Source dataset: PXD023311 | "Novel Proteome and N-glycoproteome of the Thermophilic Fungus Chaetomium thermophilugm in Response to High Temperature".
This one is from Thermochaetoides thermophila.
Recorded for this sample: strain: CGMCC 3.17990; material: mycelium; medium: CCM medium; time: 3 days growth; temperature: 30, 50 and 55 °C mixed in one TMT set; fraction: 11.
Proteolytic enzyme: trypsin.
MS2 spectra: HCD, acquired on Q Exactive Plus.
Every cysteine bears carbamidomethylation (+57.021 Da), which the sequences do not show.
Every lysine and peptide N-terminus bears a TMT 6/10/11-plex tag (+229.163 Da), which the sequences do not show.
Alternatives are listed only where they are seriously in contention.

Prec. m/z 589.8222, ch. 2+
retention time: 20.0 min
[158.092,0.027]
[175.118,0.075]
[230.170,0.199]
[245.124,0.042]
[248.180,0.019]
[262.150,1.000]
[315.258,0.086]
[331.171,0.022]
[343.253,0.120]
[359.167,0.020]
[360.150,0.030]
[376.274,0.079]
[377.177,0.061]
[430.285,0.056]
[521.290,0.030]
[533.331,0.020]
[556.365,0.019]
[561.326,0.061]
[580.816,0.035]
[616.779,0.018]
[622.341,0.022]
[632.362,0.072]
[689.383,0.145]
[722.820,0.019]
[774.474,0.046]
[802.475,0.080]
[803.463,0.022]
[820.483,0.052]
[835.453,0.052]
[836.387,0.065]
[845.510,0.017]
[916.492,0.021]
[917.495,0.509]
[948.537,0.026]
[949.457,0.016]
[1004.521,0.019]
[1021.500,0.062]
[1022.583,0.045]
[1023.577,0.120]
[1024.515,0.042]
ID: ISMAGLN[Deamidated]SR (confident, 99%)
Modifications: deamidation on N7 | Formula: C46[13C]4H88N13[15N]O16S | Calculated mass: 1177.6328 Da | Intensity explained: 80% | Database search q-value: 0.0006 | Protein match: Aspartate aminotransferase (CTHT_0031520, G0S4M3) | Organism: Chaetomium thermophilum | Order not shown by the fragments: none
What each peak is: y1-NH3 (158.092) | y1 (175.118) | cleaved tag (230.170) | y2-NH3 (245.124) | y2 (262.150) | a1 (315.258) | b1 (343.253) | y3-H2O (359.167) | y3-NH3 (360.150) | y3 (377.177) | b2 (430.285) | a3 (533.331) | b3 (561.326) | precursor-H2O^2 (580.816) | b4 (632.362) | b5 (689.383) | a6 (774.474) | b6 (802.475) | y8 (836.387) | b7 (917.495) | b8 (1004.521)